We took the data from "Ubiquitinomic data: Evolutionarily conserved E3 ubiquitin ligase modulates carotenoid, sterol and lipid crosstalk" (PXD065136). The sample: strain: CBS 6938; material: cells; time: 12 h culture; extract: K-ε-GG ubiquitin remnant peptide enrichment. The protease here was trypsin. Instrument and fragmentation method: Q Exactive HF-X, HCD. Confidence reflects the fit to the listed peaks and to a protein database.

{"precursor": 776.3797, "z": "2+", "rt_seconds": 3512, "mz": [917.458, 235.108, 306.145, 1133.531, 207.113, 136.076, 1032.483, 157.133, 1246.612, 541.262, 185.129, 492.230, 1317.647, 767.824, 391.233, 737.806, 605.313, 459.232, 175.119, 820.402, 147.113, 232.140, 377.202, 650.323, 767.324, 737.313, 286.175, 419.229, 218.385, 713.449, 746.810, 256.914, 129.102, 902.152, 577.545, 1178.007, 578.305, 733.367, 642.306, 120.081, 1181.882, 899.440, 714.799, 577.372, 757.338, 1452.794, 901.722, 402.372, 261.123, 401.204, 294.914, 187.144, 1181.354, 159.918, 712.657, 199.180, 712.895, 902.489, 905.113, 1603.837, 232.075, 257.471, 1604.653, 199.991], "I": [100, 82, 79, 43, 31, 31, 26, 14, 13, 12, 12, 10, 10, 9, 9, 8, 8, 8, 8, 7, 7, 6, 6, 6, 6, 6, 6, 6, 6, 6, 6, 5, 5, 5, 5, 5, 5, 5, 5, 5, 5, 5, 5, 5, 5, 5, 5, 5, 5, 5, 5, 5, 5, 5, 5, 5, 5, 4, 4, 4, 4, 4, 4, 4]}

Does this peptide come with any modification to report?
No, none to report.

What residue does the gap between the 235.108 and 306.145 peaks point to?
The spacing comes out at 71.037. That corresponds to alanine (A), residue mass 71.037.

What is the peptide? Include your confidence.
1. YAALTDPSQLDTEK (prob. 0.99)

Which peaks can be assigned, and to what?
mz,ion
129.10,y1-H2O
136.08,imm. Y
147.11,y1
157.13,int AL-CO
185.13,int AL
207.11,a2
235.11,b2
286.18,int ALT
306.15,b3
377.20,y3
391.23,a4
401.20,int ALTD
419.23,b4
459.23,y8^2+
492.23,y4
541.26,int PSQLD
605.31,y5
642.31,int PSQLDT
650.32,y12-H2O^2+
733.37,y6
820.40,y7
899.44,y8-H2O
917.46,y8
1032.48,y9
1133.53,y10
1246.61,y11
1317.65,y12

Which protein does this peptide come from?
Heat shock protein 90 (A0A0F7SUB3), residues 48 to 61.

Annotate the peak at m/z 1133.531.
m/z: 1133.531 | Ion: y10 | Description: the last 10 residues (TDPSQLDTEK), charge 1+

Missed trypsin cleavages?
Missed cleavages: none.